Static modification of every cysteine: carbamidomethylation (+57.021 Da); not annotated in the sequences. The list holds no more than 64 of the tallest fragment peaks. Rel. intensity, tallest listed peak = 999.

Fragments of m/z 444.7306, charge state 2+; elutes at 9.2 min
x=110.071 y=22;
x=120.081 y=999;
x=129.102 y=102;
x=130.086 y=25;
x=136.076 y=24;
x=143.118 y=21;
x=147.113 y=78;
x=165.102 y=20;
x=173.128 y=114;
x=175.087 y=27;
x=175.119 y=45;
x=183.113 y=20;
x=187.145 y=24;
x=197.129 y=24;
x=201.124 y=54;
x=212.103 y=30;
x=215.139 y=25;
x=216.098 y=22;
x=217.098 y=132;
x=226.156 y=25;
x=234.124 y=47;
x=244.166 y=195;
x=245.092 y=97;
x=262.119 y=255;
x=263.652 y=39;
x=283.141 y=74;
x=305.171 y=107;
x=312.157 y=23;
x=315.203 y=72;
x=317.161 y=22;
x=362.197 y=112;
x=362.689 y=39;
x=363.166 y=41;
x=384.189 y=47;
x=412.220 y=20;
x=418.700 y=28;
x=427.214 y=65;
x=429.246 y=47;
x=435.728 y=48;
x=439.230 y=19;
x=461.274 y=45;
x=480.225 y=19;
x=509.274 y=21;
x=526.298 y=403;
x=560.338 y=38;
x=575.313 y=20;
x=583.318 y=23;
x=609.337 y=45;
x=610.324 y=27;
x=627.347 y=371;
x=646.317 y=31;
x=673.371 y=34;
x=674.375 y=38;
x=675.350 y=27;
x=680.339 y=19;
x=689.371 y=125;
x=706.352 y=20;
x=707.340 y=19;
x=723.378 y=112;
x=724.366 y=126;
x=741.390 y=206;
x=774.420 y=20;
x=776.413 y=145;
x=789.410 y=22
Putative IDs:
1) FNTPNAPK, 99%
Mods: none
Chemical formula: C40H61N11O12
Precursor error: -3.9 ppm
Bond coverage: 7 of 7
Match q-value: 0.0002
Peak identities: 120.081: imm F; 129.102: y1-H2O; 130.086: y1-NH3; 147.113: y1; 212.103: int PN; 216.098: int NT; 226.156: y2-H2O; 234.124: a2; 244.166: y2; 245.092: b2-NH3; 262.119: b2; 263.652: y5^2; 283.141: int PNA; 305.171: y6-H2O^2; 315.203: y3; 362.197: y7-H2O^2; 362.689: y7-NH3^2; 363.166: b3; 384.189: int TPNA; 412.220: y4-NH3; 429.246: y4; 435.728: precursor-H2O^2; 509.274: y5-NH3; 526.298: y5; 609.337: y6-H2O; 610.324: y6-NH3; 627.347: y6; 723.378: y7-H2O; 724.366: y7-NH3; 741.390: y7

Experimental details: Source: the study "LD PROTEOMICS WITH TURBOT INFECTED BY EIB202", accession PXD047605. Sample species: Scophthalmus maximus. The sample: material: liver lipid droplets; time: 48 hours post-injection; treatment: PBS injection (control). Proteins were proteolysed with trypsin. Instrument and fragmentation method: Q Exactive HF, HCD.